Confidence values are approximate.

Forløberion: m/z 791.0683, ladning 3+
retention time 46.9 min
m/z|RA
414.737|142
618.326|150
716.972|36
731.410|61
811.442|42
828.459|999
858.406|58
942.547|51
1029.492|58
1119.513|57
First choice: NAMEGLLESVEEQIPIGSAEVR
P(correct): 60%
Runners-up: none of these (confidence 40%)
Neutral mass: 2370.183 Da
Marked peaks:
mz,ion
414.737,y8²⁺
618.326,y6
731.410,y7
811.442,y8-NH3
828.459,y8
858.406,b8

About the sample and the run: The biological material was derived from Arabidopsis thaliana. Experimental condition: strain: Col-0; time: 2.5 weeks growth; medium: soil, 16 hour photoperiod. Digestion protease: trypsin. Which instrument? Q Exactive.